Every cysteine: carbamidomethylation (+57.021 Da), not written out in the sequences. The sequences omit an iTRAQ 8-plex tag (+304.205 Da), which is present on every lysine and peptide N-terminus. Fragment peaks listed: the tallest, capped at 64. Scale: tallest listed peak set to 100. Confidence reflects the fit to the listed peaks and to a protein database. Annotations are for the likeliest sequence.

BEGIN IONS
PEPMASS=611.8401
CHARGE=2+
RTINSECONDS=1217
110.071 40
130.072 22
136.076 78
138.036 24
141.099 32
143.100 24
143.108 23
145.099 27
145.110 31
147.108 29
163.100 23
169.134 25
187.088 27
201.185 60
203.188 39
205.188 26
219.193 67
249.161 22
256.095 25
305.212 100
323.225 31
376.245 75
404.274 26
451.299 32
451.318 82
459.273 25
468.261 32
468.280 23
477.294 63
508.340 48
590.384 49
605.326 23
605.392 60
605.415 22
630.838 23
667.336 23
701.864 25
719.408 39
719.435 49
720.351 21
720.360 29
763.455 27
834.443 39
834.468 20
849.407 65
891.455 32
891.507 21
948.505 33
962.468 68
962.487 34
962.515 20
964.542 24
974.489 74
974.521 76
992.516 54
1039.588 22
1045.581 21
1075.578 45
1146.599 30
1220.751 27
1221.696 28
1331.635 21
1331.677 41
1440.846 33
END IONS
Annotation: 376.245 (b1 +A), 477.294 (b2 +T), 590.384 (b3 +I), 719.435 (b4 +E), 834.443 (b5 +D), 891.455 (b6 +G), 992.516 (b7 +T), 974.521 (b7-H2O), 305.212 (cleaved tag)
Proposed sequence: ATIEDGTVI (prob. 0.99)
Formula: C46[13C]7H91N12[15N]O19
Intensity explained: 22%
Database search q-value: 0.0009
Order taken from the database: V8-I9

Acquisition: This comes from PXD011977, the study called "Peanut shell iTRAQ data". The sample under study is from Arachis hypogaea. Experimental condition: run type: fraction series; material: shell; extract: high-pH reversed-phase peptide fraction; itraq channels: mixed treatment conditions. Digestion was done with trypsin. Tandem mass spectra were obtained on TripleTOF 5600.